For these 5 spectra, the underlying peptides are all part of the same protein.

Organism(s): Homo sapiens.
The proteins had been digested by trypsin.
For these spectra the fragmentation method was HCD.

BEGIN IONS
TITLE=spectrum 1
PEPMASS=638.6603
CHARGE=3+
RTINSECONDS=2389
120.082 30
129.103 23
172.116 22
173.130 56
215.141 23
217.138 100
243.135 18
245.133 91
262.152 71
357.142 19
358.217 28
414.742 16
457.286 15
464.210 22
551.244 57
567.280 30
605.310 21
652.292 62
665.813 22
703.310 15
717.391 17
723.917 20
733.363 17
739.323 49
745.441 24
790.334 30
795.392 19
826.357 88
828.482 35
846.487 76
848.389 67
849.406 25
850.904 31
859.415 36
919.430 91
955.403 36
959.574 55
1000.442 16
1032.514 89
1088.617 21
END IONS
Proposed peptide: AFLRGSLTLESSTSSDSR
Confidence in the match: 99%
Assignments: 120.082 -> imm F, 215.141 -> internal LT, 243.135 -> internal LE, 262.152 -> y2, 414.742 -> b8-H2O^2, 464.210 -> y4, 551.244 -> y5, 652.292 -> y6, 739.323 -> y7, 745.441 -> b7, 826.357 -> y8, 828.482 -> b8-H2O, 846.487 -> b8, 955.403 -> y9, 959.574 -> b9, 1088.617 -> b10

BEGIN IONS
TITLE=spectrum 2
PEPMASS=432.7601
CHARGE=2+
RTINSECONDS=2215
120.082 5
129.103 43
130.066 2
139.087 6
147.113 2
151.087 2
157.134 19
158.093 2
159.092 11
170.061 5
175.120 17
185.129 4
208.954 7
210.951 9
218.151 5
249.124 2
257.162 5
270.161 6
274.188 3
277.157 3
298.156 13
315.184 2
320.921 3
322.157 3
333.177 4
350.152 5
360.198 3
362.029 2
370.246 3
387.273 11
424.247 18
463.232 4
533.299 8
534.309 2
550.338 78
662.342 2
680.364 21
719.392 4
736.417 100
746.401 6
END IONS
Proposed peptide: KWYLVR
Confidence in the match: 99%
Assignments: 158.093 -> y1-NH3, 159.092 -> imm W, 175.120 -> y1, 257.162 -> y2-NH3, 274.188 -> y2, 277.157 -> internal YL, 298.156 -> b2-NH3, 315.184 -> b2, 322.157 -> internal WY-CO, 350.152 -> internal WY, 360.198 -> y5-NH3^2, 370.246 -> y3-NH3, 387.273 -> y3, 424.247 -> prec-NH3^2, 550.338 -> y4, 719.392 -> y5-NH3, 736.417 -> y5

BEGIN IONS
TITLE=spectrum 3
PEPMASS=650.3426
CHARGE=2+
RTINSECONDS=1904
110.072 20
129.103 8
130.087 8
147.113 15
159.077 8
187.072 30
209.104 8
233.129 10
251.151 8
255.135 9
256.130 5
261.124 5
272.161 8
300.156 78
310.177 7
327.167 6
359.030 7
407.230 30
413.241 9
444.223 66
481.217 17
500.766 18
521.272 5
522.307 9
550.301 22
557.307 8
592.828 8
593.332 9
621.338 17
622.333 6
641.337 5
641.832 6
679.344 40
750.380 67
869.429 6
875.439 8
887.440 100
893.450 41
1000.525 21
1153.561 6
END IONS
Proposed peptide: DALIHAGTNPYK
Confidence in the match: 99%
Assignments: 110.072 -> imm H, 129.103 -> y1-H2O, 130.087 -> y1-NH3, 147.113 -> y1, 159.077 -> a2, 187.072 -> b2, 209.104 -> internal HA, 233.129 -> internal PY-CO, 251.151 -> internal IH, 261.124 -> internal PY, 272.161 -> a3, 300.156 -> b3, 310.177 -> y2, 407.230 -> y3, 413.241 -> b4, 444.223 -> y8^2, 500.766 -> y9^2, 521.272 -> y4, 522.307 -> a5, 550.301 -> b5, 557.307 -> y10^2, 592.828 -> y11^2, 593.332 -> y11^2 isotope, 621.338 -> b6, 641.337 -> prec-H2O^2, 641.832 -> prec-NH3^2, 679.344 -> y6, 750.380 -> y7, 869.429 -> y8-H2O, 875.439 -> b9-H2O, 887.440 -> y8, 893.450 -> b9, 1000.525 -> y9, 1153.561 -> b11

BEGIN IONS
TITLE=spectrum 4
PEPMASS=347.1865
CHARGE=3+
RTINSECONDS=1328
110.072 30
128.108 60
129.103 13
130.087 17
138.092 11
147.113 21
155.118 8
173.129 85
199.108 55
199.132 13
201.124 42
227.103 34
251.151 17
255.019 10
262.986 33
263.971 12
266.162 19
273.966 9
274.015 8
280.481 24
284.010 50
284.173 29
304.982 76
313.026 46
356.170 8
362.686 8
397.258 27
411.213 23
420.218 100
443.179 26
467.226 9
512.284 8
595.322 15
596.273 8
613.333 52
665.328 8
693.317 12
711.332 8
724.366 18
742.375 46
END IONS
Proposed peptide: VTPETDLHK
Confidence in the match: 99%
Assignments: 110.072 -> imm H, 129.103 -> y1-H2O, 130.087 -> y1-NH3, 147.113 -> y1, 173.129 -> a2, 199.108 -> internal TP, 199.132 -> y3^2, 201.124 -> b2, 227.103 -> internal PE, 251.151 -> internal LH, 266.162 -> y2-H2O, 280.481 -> y7^3, 284.173 -> y2, 362.686 -> y6-H2O^2, 397.258 -> y3, 411.213 -> y7-H2O^2, 420.218 -> y7^2, 443.179 -> internal PETD, 467.226 -> internal TDLH, 512.284 -> y4, 595.322 -> y5-H2O, 613.333 -> y5, 724.366 -> y6-H2O, 742.375 -> y6

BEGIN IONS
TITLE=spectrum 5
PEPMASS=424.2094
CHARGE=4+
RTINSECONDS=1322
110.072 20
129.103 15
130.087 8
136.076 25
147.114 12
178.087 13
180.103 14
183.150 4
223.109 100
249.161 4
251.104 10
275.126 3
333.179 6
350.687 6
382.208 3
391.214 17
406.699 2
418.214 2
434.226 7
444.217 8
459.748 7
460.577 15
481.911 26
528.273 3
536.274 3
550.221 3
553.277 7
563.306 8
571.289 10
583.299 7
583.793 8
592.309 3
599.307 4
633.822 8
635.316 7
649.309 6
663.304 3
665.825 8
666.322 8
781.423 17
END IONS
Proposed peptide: SYLM[Oxidation]QHHPIHTGEK
Confidence in the match: 99%
Assignments: 110.072 -> imm H, 129.103 -> y1-H2O, 130.087 -> y1-NH3, 136.076 -> imm Y, 147.114 -> y1, 223.109 -> a2, 251.104 -> b2, 275.126 -> internal HH, 333.179 -> y3, 382.208 -> y7-H2O^2, 391.214 -> y7^2, 434.226 -> y4, 444.217 -> y11^3, 459.748 -> y8^2, 481.911 -> y12^3, 528.273 -> y9^2, 536.274 -> y13^3, 550.221 -> internal M[Oxidation]QHH, 553.277 -> y5-H2O, 571.289 -> y5, 583.299 -> y10-H2O^2, 583.793 -> y10-NH3^2, 592.309 -> y10^2, 633.822 -> y11-CH4SO^2, 635.316 -> internal PIHTGE, 665.825 -> y11^2, 666.322 -> y11^2 isotope, 781.423 -> y7

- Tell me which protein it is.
  Zinc finger protein 550 (ZNF550, Q7Z398).

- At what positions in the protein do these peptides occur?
  AFLRGSLTLESSTSSDSR (105-122), VTPETDLHK (140-148), DALIHAGTNPYK (193-204), KWYLVR (215-220), SYLMQHHPIHTGEK (272-285).

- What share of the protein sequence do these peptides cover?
  59/422 residues (14%).